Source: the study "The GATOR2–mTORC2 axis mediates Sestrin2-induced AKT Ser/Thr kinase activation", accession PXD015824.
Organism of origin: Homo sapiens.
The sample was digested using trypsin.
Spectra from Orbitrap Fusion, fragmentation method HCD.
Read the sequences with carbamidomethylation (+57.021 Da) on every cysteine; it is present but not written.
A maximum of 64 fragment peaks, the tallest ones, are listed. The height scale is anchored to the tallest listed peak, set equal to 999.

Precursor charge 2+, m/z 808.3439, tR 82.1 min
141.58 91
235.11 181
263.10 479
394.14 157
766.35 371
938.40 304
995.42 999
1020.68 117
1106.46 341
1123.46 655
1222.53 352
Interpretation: DFMVQGGDFSEGNGR
Estimated confidence: high
Alternatives: none found
Modified residues: none; Precursor error: -0.0 ppm; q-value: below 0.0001; Protein match: Peptidyl-prolyl cis-trans isomerase G (PPIG, Q13427); Position in protein: 71-85; Organism: Homo sapiens; Precursor neutral mass: 1614.673 Da
Peak annotations:
a2+: 235.11
b2+: 263.10
b3+: 394.14
y7+: 766.35
y9+: 938.40
y10+: 995.42
y11-NH3+: 1106.46
y11+: 1123.46
y12+: 1222.53